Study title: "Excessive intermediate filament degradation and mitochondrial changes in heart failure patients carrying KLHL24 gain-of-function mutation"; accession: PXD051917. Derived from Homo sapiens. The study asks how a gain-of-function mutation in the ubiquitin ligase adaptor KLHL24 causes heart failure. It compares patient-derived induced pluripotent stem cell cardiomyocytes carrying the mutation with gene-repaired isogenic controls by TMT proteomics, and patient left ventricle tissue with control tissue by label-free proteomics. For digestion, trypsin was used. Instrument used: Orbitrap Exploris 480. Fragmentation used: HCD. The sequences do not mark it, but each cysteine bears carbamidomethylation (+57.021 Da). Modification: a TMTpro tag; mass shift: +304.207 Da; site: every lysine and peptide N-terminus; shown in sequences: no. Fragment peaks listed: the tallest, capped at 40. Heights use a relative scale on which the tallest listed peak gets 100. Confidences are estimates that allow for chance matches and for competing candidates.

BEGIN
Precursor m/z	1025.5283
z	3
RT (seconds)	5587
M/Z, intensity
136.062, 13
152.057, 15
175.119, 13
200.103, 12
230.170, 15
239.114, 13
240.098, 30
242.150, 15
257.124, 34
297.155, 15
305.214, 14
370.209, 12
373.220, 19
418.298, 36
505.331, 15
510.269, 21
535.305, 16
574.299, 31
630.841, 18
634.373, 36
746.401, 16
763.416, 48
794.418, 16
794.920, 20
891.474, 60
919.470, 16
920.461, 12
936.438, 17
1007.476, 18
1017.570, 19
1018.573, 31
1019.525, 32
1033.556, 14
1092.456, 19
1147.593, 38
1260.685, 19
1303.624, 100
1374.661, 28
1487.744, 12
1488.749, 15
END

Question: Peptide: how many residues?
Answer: Residues: 26.

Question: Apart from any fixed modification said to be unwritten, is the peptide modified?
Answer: No modifications to list.

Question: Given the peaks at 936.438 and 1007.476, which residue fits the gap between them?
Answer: gap=71.038; residue=alanine (A); residue mass=71.037

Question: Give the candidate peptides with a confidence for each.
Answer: ISEEQQQLQQALAPAQASSNSSTPTR (99%)

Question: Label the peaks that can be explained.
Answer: 175.12: y1 | 200.10: int. QA | 242.15: int. QL | 257.12: int. QQ | 297.16: int. PAQ | 305.21: tag ion | 370.21: int. QQL | 373.22: y3 | 418.30: b1 | 505.33: b2 | 634.37: b3 | 763.42: b4 | 891.47: b5 | 936.44: y9 | 1007.48: y10 | 1019.53: b6 | 1147.59: b7 | 1260.69: b8 | 1303.62: y13 | 1374.66: y14 | 1487.74: y15 | 1488.75: y15 M+1

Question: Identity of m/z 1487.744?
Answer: It is y15 at m/z 1487.744: the last 15 residues (LAPAQASSNSSTPTR), charge 1+.